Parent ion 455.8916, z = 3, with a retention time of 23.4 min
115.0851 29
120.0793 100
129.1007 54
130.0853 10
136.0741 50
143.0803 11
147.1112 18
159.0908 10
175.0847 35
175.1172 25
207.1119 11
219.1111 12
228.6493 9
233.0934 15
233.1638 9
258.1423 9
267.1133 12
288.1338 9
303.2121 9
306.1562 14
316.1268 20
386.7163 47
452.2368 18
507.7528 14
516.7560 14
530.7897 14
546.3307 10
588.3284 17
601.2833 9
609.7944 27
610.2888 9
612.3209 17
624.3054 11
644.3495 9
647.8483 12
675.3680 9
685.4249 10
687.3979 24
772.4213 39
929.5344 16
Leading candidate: FWEMPEKDRK
Assignment confidence: 99%
Formula: C62H92N16O17S
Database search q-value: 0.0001
Residues the ladder does not order: K7-D8
Marked peaks:
115.0851 29 ?
120.0793 100 immonium F
129.1007 54 y(1)-H2O
130.0853 10 y(1)-NH3
136.0741 50 ?
143.0803 11 ?
147.1112 18 y(1)
159.0908 10 immonium W
175.0847 35 ?
175.1172 25 ?
207.1119 11 ?
219.1111 12 ?
228.6493 9 ?
233.0934 15 ?
233.1638 9 ?
258.1423 9 internal EK
267.1133 12 ?
288.1338 9 internal WE-CO
303.2121 9 y(2)
306.1562 14 a(2)
316.1268 20 internal WE
386.7163 47 y(6)++
452.2368 18 y(7)++
507.7528 14 y(8)-H2O++
516.7560 14 y(8)++
530.7897 14 ?
546.3307 10 y(4)
588.3284 17 ?
601.2833 9 y(9)-NH3++
609.7944 27 y(9)++
610.2888 9 ?
612.3209 17 ?
624.3054 11 ?
644.3495 9 ?
647.8483 12 ?
675.3680 9 y(5)
685.4249 10 ?
687.3979 24 ?
772.4213 39 y(6)
929.5344 16 ?

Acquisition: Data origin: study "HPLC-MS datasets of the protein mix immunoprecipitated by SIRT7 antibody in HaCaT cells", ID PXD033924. Taxon: Homo sapiens. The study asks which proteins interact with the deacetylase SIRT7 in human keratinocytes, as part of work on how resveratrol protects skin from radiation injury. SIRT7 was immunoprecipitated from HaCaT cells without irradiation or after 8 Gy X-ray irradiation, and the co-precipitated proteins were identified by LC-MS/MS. Recorded for this sample: strain: HaCaT; material: keratinocyte cell lysate; medium: DMEM with 10% fetal bovine serum. Protease: trypsin. Instrument: Orbitrap Fusion (fragmentation by HCD).